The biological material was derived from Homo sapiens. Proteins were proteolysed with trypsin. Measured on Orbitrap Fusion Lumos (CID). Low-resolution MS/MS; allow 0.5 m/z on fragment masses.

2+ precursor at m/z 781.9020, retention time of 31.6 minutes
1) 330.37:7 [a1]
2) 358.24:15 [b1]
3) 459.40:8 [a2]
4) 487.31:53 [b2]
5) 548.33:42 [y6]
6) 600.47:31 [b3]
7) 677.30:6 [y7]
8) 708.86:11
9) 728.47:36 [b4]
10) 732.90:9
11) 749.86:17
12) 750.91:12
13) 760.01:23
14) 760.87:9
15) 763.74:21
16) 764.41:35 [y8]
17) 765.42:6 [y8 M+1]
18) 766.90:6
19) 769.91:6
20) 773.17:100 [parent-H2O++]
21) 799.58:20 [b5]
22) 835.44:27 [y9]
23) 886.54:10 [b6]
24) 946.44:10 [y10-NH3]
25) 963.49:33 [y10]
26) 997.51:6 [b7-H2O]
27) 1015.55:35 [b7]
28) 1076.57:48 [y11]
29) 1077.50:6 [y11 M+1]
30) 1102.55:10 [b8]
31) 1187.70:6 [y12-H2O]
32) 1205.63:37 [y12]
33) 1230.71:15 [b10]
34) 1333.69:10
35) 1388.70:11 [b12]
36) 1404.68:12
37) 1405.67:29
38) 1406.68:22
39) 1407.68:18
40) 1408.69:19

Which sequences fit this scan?
#1 [+229.1629]-QEIQASESGATGR 0.99

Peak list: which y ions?
y6, y7, y8, y9, y10, y11 and y12.

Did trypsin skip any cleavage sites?
None present.

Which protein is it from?
Spindle and centriole-associated protein 1 (SPICE1, Q8N0Z3), residues 460 to 472.